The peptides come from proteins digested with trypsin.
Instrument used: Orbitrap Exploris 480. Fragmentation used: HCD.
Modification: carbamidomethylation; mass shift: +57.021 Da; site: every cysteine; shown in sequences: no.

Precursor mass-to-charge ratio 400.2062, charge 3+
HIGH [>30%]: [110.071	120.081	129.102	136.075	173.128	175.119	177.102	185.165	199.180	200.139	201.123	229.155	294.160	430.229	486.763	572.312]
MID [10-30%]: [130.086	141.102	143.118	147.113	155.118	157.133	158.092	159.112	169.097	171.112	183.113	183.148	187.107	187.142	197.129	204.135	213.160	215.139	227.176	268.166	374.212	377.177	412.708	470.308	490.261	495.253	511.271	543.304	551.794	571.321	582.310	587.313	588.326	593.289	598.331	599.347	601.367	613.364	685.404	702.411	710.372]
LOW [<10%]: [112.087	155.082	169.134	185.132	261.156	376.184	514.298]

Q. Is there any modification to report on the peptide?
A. No modifications to list.

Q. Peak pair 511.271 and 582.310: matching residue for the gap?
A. The observed gap, 71.039, agrees with the residue mass of alanine (A), 71.037.

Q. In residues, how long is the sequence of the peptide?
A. Its length is 10 residues.

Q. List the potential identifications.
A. NIFNQAHQAR [confident]

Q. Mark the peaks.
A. y1 at 175.119, y3 at 374.212, y4 at 511.271, y5 at 582.310, y6 at 710.372, y7++ at 412.708, y1-NH3 at 158.092, a2 at 200.139, imm H at 110.071, imm R-NH3 at 112.087, imm F at 120.081

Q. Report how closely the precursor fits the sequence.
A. Referenced to the computed m/z of 400.2074, the error is -2.9 ppm.

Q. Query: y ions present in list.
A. y1, y3, y4, y5, y6 and y7.

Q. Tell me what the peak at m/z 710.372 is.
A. The annotation at m/z 710.372 is y6, which stands for the last 6 residues (QAHQAR), charge 1+.

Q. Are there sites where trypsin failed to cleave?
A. No, none.